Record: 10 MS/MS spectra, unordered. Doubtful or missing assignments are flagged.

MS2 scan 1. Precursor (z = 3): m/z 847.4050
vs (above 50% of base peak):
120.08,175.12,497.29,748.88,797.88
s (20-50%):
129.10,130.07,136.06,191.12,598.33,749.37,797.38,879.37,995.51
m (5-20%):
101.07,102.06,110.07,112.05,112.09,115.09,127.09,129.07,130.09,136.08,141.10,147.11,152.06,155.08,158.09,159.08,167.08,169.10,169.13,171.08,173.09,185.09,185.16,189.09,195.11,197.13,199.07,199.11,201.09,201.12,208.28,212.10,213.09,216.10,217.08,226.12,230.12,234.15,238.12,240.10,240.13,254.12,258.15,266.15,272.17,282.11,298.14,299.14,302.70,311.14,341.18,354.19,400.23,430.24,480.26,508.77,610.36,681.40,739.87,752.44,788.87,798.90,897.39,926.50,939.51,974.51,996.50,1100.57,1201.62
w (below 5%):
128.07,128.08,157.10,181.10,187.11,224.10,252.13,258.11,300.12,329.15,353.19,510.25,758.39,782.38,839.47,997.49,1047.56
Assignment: RNTATS(+79.97)SVPSSGITSSSSAALPPQR via the M+1 peak
Confidence in the match: doubtful
Next best: RNTAT(+79.97)SSVPSSGITSSSSAALPPQR via the M+1 peak - doubtful; RNT(+79.97)ATSSVPSSGITSSSSAALPPQR via the M+1 peak - doubtful; RNTATSS(+79.97)VPSSGITSSSSAALPPQR via the M+1 peak - doubtful
Protein match: Longevity-assurance protein (NCU02468, Q7SG95)
Taxon: Neurospora crassa
Measured neutral mass: 2539.193 Da (M+1 peak)
Assigned peaks under the best match:
- y1, 175.12
- y3, 400.23
- y4, 497.29
- y5, 610.36
- y6, 681.40
- y7, 752.44
- y8, 839.47
- y9, 926.50
- y11, 1100.57
- y12, 1201.62
- b8, 897.39
- y1-NH3, 158.09
- y4-NH3, 480.26
- y10-H2O, 995.51
- y10-NH3, 996.50
- b3-H2O, 354.19
- b8-H2O, 879.37
- SAA-H2O internal, 212.10
- SAA internal, 230.12
- SGI-H2O internal, 240.13
- SGI internal, 258.15
- PSSG internal, 329.15
- imm Q, 101.07
- imm R-NH3, 112.09

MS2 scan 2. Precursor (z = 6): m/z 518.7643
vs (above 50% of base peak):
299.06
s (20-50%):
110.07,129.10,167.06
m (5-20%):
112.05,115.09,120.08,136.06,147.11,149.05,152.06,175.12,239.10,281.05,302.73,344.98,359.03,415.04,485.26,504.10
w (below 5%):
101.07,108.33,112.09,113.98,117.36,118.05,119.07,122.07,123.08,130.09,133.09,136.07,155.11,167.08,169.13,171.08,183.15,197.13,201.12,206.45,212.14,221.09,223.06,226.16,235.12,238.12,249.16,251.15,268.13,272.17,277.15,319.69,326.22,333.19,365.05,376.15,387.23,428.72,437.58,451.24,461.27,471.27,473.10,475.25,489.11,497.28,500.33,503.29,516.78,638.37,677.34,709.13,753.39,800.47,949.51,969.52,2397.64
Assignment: KLGHSEFGLPIQSAAPSTPGT(+79.97)PVDSTFKR via the M+2 peak
Confidence in the match: tentative
Next best: KLGHSEFGLPIQSAAPST(+79.97)PGTPVDSTFKR via the M+2 peak - doubtful; KLGHSEFGLPIQSAAPS(+79.97)TPGTPVDSTFKR via the M+2 peak - doubtful
Measured neutral mass: 3106.542 Da (M+2 peak)
Assigned peaks under the best match:
- y1, 175.12
- y5, 638.37
- y5 2+, 319.69
- y6, 753.39
- y8, 949.51
- y8 2+, 475.25
- b8 2+, 428.72
- b9, 969.52
- b9 2+, 485.26
- y9-H3PO4 2+, 516.78
- imm Q, 101.07
- imm H, 110.07
- imm R-NH3, 112.09
- imm F, 120.08

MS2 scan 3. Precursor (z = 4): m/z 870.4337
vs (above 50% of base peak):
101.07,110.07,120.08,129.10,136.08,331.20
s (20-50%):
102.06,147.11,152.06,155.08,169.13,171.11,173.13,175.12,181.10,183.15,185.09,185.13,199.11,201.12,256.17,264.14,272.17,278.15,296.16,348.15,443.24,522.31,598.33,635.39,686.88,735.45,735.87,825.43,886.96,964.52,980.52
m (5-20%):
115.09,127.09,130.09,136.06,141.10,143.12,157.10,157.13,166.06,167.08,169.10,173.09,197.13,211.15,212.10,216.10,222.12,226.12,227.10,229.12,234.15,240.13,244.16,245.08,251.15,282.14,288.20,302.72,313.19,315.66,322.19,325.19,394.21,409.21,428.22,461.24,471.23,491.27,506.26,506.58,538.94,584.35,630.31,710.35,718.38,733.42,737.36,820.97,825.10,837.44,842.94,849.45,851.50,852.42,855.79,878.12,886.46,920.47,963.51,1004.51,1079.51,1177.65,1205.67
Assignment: SPYIPPHAHHPQGPPPPAQ(+0.98)PPTLPS(+79.97)ISPAGTPR via the M+1 peak
Confidence in the match: doubtful
Next best: SPYIPPHAHHPQGPPPPAQPPTLPSIS(+79.97)PAGTPR via the M+2 peak - doubtful
Measured neutral mass: 3477.706 Da (M+1 peak)
Assigned peaks under the best match:
- y1, 175.12
- y2, 272.17
- y6, 598.33
- y14 2+, 735.87
- b2, 185.09
- b3, 348.15
- b4, 461.24
- b13 2+, 710.35
- b14 3+, 506.26
- b19 2+, 1004.51
- y10-H3PO4, 964.52
- y14-H3PO4 2+, 686.88
- b2-H2O, 167.08
- a2, 157.10
- PAG internal, 226.12
- PPT-H2O internal, 278.15
- PPT internal, 296.16
- imm Q, 101.07
- imm H, 110.07
- imm Y, 136.08

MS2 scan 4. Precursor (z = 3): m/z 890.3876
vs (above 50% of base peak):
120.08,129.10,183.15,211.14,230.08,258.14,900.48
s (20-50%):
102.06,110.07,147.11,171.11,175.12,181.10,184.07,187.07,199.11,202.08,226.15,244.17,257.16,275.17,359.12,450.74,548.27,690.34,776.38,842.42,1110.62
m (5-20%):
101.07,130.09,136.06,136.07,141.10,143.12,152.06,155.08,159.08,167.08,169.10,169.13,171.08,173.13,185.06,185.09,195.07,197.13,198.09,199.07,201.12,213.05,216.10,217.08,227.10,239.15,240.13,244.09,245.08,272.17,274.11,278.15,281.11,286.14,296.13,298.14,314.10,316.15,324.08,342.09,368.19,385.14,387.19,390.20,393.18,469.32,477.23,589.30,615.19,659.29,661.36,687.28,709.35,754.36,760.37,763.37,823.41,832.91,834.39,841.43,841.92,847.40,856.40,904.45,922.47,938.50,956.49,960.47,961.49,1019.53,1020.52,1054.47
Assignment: NDESDALLGEHGDATS(+79.97)AKDIASDQK via the M+2 peak
Confidence in the match: leaning
Next best: NDESDALLGEHGDAT(+79.97)SAKDIASDQK via the M+2 peak - doubtful
Protein match: MFS transporter (NCU09912, Q7S144)
Taxon: Neurospora crassa
Measured neutral mass: 2668.141 Da (M+2 peak)
Assigned peaks under the best match:
- y1, 147.11
- y2, 275.17
- y3, 390.20
- y4, 477.23
- y5, 548.27
- y6, 661.36
- y7, 776.38
- b2, 230.08
- b3, 359.12
- y1-H2O, 129.10
- y1-NH3, 130.09
- y2-H2O, 257.16
- y2-NH3, 258.14
- y15-H3PO4 2+, 763.37
- y17-H3PO4 2+, 856.40
- b2-NH3, 213.05
- b3-NH3, 342.09
- b6-NH3, 615.19
- a2, 202.08
- GDA internal, 244.09
- SDA internal, 274.11
- SDAL internal, 387.19
- imm Q, 101.07
- imm E, 102.06
- imm H, 110.07

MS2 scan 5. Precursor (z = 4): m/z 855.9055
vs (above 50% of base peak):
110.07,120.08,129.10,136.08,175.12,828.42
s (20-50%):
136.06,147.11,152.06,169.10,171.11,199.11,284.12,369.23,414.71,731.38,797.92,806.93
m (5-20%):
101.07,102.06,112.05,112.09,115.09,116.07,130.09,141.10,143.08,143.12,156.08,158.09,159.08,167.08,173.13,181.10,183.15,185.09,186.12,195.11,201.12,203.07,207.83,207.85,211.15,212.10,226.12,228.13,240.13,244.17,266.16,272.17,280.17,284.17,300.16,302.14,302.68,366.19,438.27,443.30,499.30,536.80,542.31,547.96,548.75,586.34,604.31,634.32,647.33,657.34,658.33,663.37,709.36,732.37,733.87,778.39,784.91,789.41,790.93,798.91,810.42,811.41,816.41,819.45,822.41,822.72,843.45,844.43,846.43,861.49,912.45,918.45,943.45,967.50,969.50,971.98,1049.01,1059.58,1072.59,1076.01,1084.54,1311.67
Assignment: LPSHIRDPSAASNASSLTGDAY(+79.97)LADPPSAVSDR via the M+2 peak
Confidence in the match: tentative
Next best: LPSHIRDPSAASNASS(+79.97)LTGDAYLADPPSAVSDR via the M+2 peak - doubtful; LPSHIRDPSAASNAS(+79.97)SLTGDAYLADPPSAVSDR via the M+2 peak - doubtful; LPSHIRDPSAASNASSLT(+79.97)GDAYLADPPSAVSDR via the M+2 peak - doubtful
Protein match: Uncharacterized protein (NCU04732, Q7S6H3)
Taxon: Neurospora crassa
Measured neutral mass: 3419.593 Da (M+2 peak)
Assigned peaks under the best match:
- y1, 175.12
- y6, 634.32
- y7, 731.38
- y7 2+, 366.19
- y8, 828.42
- y8 2+, 414.71
- y9, 943.45
- b2, 211.15
- b7, 819.45
- b14 2+, 709.36
- y1-NH3, 158.09
- y8-H2O, 810.42
- b3-H2O, 280.17
- b17-NH3 2+, 844.43
- a2, 183.15
- ADP internal, 284.12
- LAD internal, 300.16
- VSD internal, 302.14
- imm H, 110.07
- imm R-NH3, 112.09
- imm Y, 136.08

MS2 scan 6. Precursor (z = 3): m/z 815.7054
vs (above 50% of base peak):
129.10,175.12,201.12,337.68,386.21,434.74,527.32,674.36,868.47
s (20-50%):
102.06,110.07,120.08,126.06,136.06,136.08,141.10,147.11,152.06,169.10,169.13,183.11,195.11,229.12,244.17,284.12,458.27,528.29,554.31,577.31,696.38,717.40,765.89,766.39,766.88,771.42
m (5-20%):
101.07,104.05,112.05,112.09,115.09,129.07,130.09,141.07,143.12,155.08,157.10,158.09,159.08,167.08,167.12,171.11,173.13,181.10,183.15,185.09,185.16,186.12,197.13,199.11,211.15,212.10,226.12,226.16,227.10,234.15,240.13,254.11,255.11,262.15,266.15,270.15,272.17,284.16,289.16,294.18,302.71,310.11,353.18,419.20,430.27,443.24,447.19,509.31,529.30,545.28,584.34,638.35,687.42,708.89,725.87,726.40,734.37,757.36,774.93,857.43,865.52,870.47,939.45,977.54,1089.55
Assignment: S(+79.97)PSVNTFSTVSSGGGMPPPPAAYR via the M+1 peak
Confidence in the match: doubtful
Next best: SPSVNTFSTVS(+79.97)SGGGMPPPPAAYR via the M+1 peak - doubtful; SPS(+79.97)VNTFSTVSSGGGMPPPPAAYR via the M+1 peak - doubtful; SPSVNT(+79.97)FSTVSSGGGMPPPPAAYR via the M+1 peak - doubtful
Measured neutral mass: 2444.094 Da (M+1 peak)
Assigned peaks under the best match:
- y1, 175.12
- y5, 577.31
- y5 2+, 289.16
- y6, 674.36
- y6 2+, 337.68
- y7, 771.42
- y7 2+, 386.21
- y8, 868.47
- y8 2+, 434.74
- y1-NH3, 158.09
- b2-H3PO4, 167.08
- b3-H3PO4, 254.11
- b4-H3PO4, 353.18
- PAA internal, 240.13
- PPA internal, 266.15
- PSV internal, 284.16
- imm M, 104.05
- imm R-NH3, 112.09
- imm F, 120.08
- imm Y, 136.08

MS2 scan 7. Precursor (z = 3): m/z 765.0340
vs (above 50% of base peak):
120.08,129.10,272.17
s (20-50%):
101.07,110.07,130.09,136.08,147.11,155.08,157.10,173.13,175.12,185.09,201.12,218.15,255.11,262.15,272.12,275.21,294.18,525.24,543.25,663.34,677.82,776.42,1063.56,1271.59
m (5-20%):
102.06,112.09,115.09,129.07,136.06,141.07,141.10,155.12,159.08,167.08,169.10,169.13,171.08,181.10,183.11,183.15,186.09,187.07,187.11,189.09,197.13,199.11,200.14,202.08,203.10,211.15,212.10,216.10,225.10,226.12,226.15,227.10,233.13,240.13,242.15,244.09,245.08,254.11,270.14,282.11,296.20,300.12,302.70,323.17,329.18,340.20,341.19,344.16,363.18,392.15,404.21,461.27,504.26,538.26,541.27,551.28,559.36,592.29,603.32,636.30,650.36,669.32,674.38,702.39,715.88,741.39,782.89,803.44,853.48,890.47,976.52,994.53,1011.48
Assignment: TTSLQVPLT(+79.97)PYTEKDFESR via the M+1 peak
Confidence in the match: tentative
Next best: nothing close
Measured neutral mass: 2292.080 Da (M+1 peak)
Assigned peaks:
- y1, 175.12
- y2, 262.15
- y4, 538.26
- y8, 1011.48
- y10, 1271.59
- y10 2+, 636.30
- b2, 203.10
- y11-H3PO4 2+, 677.82
- y13-H3PO4 2+, 782.89
- b2-H2O, 185.09
- b3-H2O, 272.12
- SLQ internal, 329.18
- imm Q, 101.07
- imm E, 102.06
- imm R-NH3, 112.09
- imm F, 120.08
- imm Y, 136.08

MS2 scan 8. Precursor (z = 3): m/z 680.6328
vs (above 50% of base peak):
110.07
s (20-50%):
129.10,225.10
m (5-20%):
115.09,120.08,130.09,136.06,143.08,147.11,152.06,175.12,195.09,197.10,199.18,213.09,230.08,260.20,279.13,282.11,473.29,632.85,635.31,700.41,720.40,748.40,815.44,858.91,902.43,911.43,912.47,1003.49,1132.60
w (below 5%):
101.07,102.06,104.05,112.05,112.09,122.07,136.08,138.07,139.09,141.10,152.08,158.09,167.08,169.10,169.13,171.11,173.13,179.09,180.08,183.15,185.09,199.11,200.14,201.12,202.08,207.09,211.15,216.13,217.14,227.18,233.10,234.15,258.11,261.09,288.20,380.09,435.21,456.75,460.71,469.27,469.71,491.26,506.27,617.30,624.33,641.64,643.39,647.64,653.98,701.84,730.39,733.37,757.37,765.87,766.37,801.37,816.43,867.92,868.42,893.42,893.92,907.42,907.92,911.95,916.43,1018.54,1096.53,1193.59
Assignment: HSWQSSRS(+79.97)PSQQQRPY via the M+1 peak
Confidence in the match: leaning
Next best: nothing close
Measured neutral mass: 2038.877 Da (M+1 peak)
Assigned peaks:
- y2, 279.13
- y8, 1003.49
- y14 2+, 907.92
- b2, 225.10
- b7 2+, 435.21
- y12-H3PO4 2+, 701.84
- y13-H3PO4 2+, 765.87
- y14-H3PO4 2+, 858.91
- y15-H3PO4 2+, 902.43
- b2-H2O, 207.09
- b8-H3PO4 2+, 469.71
- a2, 197.10
- precursor-H3PO4 3+, 647.64
- imm Q, 101.07
- imm H, 110.07
- imm R-NH3, 112.09
- imm Y, 136.08
- y13-H3PO4 2+ isotope, 766.37

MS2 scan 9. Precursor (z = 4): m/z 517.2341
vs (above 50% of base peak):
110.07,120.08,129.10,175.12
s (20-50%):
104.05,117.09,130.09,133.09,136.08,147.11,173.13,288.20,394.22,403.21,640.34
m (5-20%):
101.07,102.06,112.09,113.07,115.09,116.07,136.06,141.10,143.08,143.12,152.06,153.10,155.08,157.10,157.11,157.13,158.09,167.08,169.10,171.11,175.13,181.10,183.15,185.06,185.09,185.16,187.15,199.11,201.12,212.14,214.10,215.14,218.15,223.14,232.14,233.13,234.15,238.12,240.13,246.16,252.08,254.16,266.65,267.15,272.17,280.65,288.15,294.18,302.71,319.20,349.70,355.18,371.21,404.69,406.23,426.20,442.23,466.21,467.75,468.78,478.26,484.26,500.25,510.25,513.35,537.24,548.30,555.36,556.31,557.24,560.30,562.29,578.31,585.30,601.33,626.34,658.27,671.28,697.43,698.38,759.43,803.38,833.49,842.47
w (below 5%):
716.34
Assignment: RMPGDN(+0.98)PYKS(+79.97)PSFTSTAK via the M+1 peak
Confidence in the match: doubtful
Next best: RMPGDNPYKS(+79.97)PSFTSTAK via the M+2 peak - doubtful; RMPGDNPYKSPS(+79.97)FTSTAK via the M+2 peak - doubtful
Measured neutral mass: 2064.907 Da (M+1 peak)
Assigned peaks under the best match:
- y1, 147.11
- y2, 218.15
- y3, 319.20
- y4, 406.23
- b2, 288.15
- b4, 442.23
- b5, 557.24
- y1-H2O, 129.10
- y1-NH3, 130.09
- y2-NH3, 201.12
- imm M, 104.05
- imm R-NH3, 112.09
- imm F, 120.08
- imm Y, 136.08

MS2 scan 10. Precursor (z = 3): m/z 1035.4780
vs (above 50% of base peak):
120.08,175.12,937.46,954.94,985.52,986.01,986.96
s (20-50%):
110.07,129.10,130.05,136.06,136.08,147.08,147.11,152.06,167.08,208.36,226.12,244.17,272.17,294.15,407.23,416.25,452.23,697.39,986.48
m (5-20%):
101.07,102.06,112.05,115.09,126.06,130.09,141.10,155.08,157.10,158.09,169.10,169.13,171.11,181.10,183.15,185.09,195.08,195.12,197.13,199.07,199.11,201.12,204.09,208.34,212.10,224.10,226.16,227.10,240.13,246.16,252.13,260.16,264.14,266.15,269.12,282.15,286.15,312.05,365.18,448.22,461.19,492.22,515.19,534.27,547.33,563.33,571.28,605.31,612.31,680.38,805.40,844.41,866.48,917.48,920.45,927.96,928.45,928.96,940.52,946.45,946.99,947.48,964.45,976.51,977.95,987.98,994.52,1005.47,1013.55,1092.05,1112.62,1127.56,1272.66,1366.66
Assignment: M(+15.99)EPS(+79.97)PVLAPITTTTTTTTTEETQKEGSR via the M+1 peak
Confidence in the match: tentative
Next best: nothing close
Measured neutral mass: 3103.412 Da (M+1 peak)
Assigned peaks:
- y1, 175.12
- y4, 448.22
- y12, 1366.66
- y18 2+, 986.96
- y20 2+, 1092.05
- y21 2+, 1127.56
- y1-NH3, 158.09
- y18-H2O 2+, 977.95
- b9-H3PO4, 920.45
- imm Q, 101.07
- imm E, 102.06

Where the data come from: Organism: Neurospora crassa. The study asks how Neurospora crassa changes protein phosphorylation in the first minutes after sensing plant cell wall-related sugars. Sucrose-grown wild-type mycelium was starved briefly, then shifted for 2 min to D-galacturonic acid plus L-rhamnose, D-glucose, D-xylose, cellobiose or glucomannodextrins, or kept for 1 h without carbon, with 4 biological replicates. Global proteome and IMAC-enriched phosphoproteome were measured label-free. The protease here was trypsin. Instrument of acquisition: Q Exactive.